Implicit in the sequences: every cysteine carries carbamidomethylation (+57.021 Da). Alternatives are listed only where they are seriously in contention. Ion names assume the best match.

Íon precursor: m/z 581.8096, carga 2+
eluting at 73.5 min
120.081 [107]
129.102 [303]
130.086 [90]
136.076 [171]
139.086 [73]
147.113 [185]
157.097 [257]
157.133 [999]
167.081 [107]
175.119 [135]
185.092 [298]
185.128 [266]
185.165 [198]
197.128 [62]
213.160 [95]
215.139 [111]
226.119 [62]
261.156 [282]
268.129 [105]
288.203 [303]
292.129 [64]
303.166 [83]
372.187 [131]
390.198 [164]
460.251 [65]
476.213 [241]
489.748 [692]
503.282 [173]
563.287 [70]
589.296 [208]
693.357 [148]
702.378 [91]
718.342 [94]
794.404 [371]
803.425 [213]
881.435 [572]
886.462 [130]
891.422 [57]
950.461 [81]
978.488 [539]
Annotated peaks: [(157.133, "a2"), (489.748, "y8(2+)"), (881.435, "y7"), (978.488, "y8"), (794.404, "y6"), (129.102, "y1-H2O"), (185.092, "int PS"), (261.156, "y2"), (185.128, "b2"), (157.097, "int PS-CO"), (476.213, "int PSTW(kyn)"), (589.296, "int PSTW(kyn)I"), (147.113, "y1"), (503.282, "y4"), (390.198, "y3"), (693.357, "y5"), (372.187, "y3-H2O"), (167.081, "int PS-H2O"), (718.342, "int PSTW(kyn)IE"), (130.086, "y1-NH3"), (292.129, "int TW(kyn)")]
Ranking:
1) ALPSTW(kyn)IENK | 90%
Modified residues: oxidation to kynurenine on W6; Precursor mass error: +1.4 ppm; Explained intensity: 74%; Precursor neutral mass: 1161.605 Da; Order taken from the database: A1-L2

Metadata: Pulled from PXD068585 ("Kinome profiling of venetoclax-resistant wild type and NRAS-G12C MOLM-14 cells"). The specimen is from Homo sapiens. Experimental condition: strain: MOLM-14; material: cells; genotype: NRAS G12C; extract: multiplexed kinase inhibitor bead enrichment. enzyme=trypsin. Instrument: Q Exactive HF (fragmentation by HCD).